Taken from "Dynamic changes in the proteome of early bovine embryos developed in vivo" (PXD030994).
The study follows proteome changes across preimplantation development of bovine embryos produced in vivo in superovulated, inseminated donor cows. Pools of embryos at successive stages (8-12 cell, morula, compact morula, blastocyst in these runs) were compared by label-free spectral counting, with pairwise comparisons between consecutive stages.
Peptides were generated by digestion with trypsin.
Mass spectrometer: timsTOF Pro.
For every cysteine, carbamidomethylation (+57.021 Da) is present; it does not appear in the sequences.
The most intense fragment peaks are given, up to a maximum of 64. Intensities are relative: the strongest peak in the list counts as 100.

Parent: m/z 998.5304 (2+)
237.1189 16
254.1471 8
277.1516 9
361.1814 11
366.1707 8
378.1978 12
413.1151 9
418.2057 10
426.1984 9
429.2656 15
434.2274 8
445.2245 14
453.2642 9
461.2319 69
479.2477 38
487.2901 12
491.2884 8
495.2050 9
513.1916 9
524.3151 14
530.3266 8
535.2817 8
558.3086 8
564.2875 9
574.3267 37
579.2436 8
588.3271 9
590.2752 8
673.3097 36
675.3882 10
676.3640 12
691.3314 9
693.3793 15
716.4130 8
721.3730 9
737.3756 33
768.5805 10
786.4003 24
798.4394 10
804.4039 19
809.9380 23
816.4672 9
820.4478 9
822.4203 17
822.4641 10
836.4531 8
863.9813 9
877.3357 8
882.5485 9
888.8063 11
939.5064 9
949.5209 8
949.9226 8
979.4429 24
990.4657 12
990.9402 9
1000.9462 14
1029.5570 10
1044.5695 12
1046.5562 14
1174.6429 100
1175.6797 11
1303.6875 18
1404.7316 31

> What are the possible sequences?
TYLTITEPQLVNSFLEK
Reliability: 99%

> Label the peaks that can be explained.
| m/z | ion |
|---|---|
| 237.1189 | a2 |
| 277.1516 | int(YL) |
| 378.1978 | b3 |
| 429.2656 | int(LTIT) |
| 445.2245 | int(TITE) |
| 461.2319 | b4-H2O |
| 479.2477 | b4 |
| 491.2884 | int(YLTI) |
| 574.3267 | b5-H2O |
| 693.3793 | b6 |
| 737.3756 | y6 |
| 804.4039 | b7-H2O |
| 809.9380 | y14(2+) |
| 822.4203 | b7 |
| 836.4531 | y7 |
| 939.5064 | y16-NH3(2+) |
| 949.5209 | y8 |
| 1174.6429 | y10 |
| 1303.6875 | y11 |
| 1404.7316 | y12 |

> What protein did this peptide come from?
Ribosomal RNA processing 12 homolog (RRP12, A0A3Q1M070), residues 766 to 782.

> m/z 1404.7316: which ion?
m/z 1404.7316 is assigned as y12, that is, the last 12 residues (TEPQLVNSFLEK), charge 1+.

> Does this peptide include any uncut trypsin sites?
None.